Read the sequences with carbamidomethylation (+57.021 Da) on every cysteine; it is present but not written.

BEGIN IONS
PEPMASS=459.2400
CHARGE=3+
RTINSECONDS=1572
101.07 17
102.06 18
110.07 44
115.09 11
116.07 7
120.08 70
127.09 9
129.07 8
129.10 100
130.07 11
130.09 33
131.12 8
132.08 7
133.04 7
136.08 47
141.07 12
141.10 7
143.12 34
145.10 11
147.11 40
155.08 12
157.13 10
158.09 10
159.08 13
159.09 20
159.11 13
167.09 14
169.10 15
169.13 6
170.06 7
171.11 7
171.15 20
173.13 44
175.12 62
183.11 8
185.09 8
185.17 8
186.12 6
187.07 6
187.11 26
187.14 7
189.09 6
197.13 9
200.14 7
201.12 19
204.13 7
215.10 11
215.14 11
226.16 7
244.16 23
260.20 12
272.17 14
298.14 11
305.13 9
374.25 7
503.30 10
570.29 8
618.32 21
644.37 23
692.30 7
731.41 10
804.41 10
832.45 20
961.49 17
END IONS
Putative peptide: VDSLETIDEAKR, probability 0.99
Molecular formula: C57H98N16O23 | Monoisotopic mass: 1374.6991 Da | Backbone bonds with an ion: 8 of 11
Fragment ions: y(1)+ 175.12, y(3)+ 374.25, y(4)+ 503.30, y(5)+ 618.32, y(6)+ 731.41, y(7)+ 832.45, y(8)+ 961.49, b(2)+ 215.10, y(1)-NH3+ 158.09, a(2)+ 187.11, E immonium 102.06

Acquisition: The sample comes from Phaeodactylum tricornutum. Experimental condition: material: cells. Cleavage enzyme: trypsin. The mass spectrometer used for acquisition was Q Exactive Plus.